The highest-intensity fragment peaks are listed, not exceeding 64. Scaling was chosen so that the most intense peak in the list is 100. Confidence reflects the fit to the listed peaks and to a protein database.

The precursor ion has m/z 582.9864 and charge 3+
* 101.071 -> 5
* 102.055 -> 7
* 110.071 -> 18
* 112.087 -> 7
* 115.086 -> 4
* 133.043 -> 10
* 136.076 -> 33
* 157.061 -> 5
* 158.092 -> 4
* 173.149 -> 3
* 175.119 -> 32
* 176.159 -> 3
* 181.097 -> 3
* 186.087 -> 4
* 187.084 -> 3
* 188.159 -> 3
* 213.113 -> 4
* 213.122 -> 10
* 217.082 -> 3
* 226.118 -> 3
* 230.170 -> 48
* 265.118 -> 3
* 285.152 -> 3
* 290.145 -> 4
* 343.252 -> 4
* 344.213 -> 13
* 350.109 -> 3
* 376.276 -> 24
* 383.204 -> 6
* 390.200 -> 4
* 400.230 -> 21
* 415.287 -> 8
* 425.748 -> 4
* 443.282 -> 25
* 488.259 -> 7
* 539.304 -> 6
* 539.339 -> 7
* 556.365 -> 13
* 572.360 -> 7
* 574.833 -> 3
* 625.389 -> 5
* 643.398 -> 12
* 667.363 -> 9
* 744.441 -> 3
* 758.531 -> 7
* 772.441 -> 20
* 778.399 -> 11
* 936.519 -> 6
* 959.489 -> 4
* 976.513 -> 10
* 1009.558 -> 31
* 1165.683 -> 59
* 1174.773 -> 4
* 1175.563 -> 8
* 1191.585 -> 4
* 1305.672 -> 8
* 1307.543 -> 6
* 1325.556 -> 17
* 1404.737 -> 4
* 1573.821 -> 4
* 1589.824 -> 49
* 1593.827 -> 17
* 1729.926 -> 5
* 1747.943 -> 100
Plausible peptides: {"[+229.1629]-NVLSEYQQRPQR": "near certain, 99%"}
Modifications: a TMT 6/10/11-plex tag on the N-terminus
Precursor error: -0.1 ppm
Share of listed intensity explained: 38%
Bond coverage: 7 of 11
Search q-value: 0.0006
Taxon: Homo sapiens
Observed mass: 1745.937 Da
Assignments: imm(Q) (101.071); imm(E) (102.055); imm(R-NH3) (112.087); imm(Y) (136.076); y1-NH3 (158.092); y1 (175.119); tag ion (230.170); b1 (344.213); y3-NH3 (383.204); y3 (400.230); a2 (415.287); b2 (443.282); y7++ (488.259); y4-NH3 (539.304); b3-NH3 (539.339); b3 (556.365); b4-H2O (625.389); b4 (643.398); y5-NH3 (667.363); a5 (744.441); b5 (772.441); y9 (1191.585)

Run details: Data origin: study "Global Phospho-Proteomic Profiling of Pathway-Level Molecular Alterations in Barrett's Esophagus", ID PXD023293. Organism: Homo sapiens. Sample details: material: esophageal biopsy; multiplexed: Barrett's esophagus, paired adjacent normal and non-Barrett's control biopsies. The proteins were cleaved with trypsin. These spectra were measured on Q Exactive HF-X. Processing: isotope clusters collapsed and converted to charge 1; other peaks left as measured.